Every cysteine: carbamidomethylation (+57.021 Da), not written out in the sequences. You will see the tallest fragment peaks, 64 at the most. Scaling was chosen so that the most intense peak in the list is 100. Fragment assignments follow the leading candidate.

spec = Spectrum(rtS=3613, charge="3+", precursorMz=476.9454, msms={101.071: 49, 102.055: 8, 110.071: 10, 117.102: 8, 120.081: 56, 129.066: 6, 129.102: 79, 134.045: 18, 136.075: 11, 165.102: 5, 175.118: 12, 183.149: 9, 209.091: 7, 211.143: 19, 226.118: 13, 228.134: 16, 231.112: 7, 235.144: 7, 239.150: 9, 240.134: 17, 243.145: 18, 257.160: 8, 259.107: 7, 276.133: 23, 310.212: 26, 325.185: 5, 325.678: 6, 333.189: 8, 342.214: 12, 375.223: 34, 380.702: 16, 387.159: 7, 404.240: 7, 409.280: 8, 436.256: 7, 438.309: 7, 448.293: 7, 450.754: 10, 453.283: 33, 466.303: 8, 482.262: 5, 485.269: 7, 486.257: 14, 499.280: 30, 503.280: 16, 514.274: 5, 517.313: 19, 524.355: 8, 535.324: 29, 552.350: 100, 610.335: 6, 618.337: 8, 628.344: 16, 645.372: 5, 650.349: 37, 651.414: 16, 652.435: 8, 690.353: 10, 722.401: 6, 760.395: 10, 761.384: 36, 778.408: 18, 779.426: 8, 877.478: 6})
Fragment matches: 134.045: y1 +D, 375.223: y3 +KL, 503.280: y4 +Q, 650.349: y5 +F, 325.678: y5++, 778.408: y6 +Q, 877.478: y7 +V, 243.145: b2 +NK, 453.283: b4 +PL, 552.350: b5 +V, 651.414: b6 +V, 485.269: y4-H2O, 486.257: y4-NH3, 760.395: y6-H2O, 761.384: y6-NH3, 380.702: y6-H2O++, 226.118: b2-NH3, 436.256: b4-NH3, 535.324: b5-NH3, 524.355: a5, 183.149: PL-CO internal, 211.143: PL internal, 228.134: VQ internal, 257.160: QK internal, 276.133: QF internal, 310.212: PLV internal, 409.280: PLVV internal, 438.309: KPLV internal, 517.313: FQKL internal, 101.071: immonium Q, 120.081: immonium F
Plausible peptides:
  NKPLVVQFQKLD, 99%
Mods: none
Molecular formula: C66H109N17O18
Calculated monoisotopic mass: 1427.8136 Da
Precursor error: +0.5 ppm
Intensity explained: 65%
Cleavages seen: 8 of 11
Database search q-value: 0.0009

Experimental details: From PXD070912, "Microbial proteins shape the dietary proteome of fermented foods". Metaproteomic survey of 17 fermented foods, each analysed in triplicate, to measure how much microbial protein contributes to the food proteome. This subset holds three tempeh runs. Experimental condition: material: tempeh; extract: SDS lysate, S-Trap tryptic peptides. Cleaved with trypsin. Instrument = Orbitrap Exploris 480; fragmentation = HCD.